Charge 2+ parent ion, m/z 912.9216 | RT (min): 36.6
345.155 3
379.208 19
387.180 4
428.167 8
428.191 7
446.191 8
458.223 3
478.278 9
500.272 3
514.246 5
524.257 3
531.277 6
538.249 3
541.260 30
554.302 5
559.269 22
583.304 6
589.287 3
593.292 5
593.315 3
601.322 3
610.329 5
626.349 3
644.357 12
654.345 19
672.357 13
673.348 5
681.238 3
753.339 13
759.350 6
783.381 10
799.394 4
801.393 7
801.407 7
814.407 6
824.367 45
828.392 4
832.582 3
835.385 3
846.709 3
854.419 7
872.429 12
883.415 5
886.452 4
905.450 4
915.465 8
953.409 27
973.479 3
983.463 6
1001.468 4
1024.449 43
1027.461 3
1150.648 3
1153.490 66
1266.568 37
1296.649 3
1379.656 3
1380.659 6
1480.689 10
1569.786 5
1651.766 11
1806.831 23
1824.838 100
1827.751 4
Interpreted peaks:
379.208  y3
446.191  b5
478.278  y4
531.277  a6
541.260  b6-H2O
559.269  b6
644.357  a7
654.345  b7-H2O
672.357  b7
753.339  y6
783.381  b8-H2O
801.393  b8
824.367  y7
854.419  b9-H2O
872.429  b9
953.409  y8
973.479  a10
983.463  b10-H2O
1001.468  b10
1024.449  y9
1153.490  y10
1266.568  y11
1379.656  y12
1480.689  y13
1824.838  parent
Proposed sequence: TADGTLIEAEAC[Carbamidomethyl]DVGFR
Probability correct: 99%
Alternatives: n/a
Modified residues: carbamidomethylation on C12; Precursor error: -4.0 ppm; Intensity explained: 73%; Bonds covered: 10 of 16; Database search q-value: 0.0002; Protein match: Beta-galactosidase (lacZ, Q8X685); Protein's organism: Escherichia coli; Termini: one end was not made by the enzyme; Stretches of unproven order: T1-G4, C12-D13, G15-R17

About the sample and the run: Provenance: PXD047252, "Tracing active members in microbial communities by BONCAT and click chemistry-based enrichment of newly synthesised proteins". The study covers Saccharomyces cerevisiae and Escherichia coli str. K-12 substr. W3110. Sample details: extract: newly synthesised protein eluate (amino acid-blocked streptavidin beads). Protein digestion was performed with trypsin. Analysis was carried out on Bruker Daltonics timsTOF series.